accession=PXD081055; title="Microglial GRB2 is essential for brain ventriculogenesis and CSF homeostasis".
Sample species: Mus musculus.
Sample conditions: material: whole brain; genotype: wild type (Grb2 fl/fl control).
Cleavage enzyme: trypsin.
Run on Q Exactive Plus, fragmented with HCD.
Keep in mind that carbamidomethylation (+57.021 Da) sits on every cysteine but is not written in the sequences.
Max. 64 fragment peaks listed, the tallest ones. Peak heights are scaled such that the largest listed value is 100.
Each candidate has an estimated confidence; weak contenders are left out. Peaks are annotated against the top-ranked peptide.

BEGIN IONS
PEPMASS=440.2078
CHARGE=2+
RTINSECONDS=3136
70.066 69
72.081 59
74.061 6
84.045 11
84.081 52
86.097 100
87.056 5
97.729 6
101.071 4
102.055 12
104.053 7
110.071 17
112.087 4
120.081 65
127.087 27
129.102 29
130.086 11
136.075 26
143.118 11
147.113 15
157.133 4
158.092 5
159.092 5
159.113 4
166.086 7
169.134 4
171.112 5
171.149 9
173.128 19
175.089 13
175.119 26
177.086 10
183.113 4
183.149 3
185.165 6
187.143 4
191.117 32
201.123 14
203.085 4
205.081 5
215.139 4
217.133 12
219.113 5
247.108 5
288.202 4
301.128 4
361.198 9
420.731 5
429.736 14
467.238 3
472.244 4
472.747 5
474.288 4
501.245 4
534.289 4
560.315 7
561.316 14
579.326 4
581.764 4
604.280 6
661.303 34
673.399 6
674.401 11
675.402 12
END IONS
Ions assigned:
* 175.119 = y1 +R
* 361.198 = y2 +W
* 604.280 = y4 +NE
* 661.303 = y5 +G
* 219.113 = b2 +AF
* 158.092 = y1-NH3
* 191.117 = a2
* 84.045 = E-H2O immonium
* 87.056 = N immonium
* 102.055 = E immonium
* 112.087 = R-NH3 immonium
* 120.081 = F immonium
* 159.092 = W immonium
Ranking:
- AFGNEWR (0.95)
PTMs: none
Precursor mass error: -2.8 ppm
Explained intensity: 24%
Bonds covered: 4 of 6
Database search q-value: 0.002
Protein match: Tubulin-specific chaperone E (Tbce, Q8CIV8)
Residues: 385-391
Protein's organism: Mus musculus
Order not fixed by the main ion series: A1-F2, N4-E5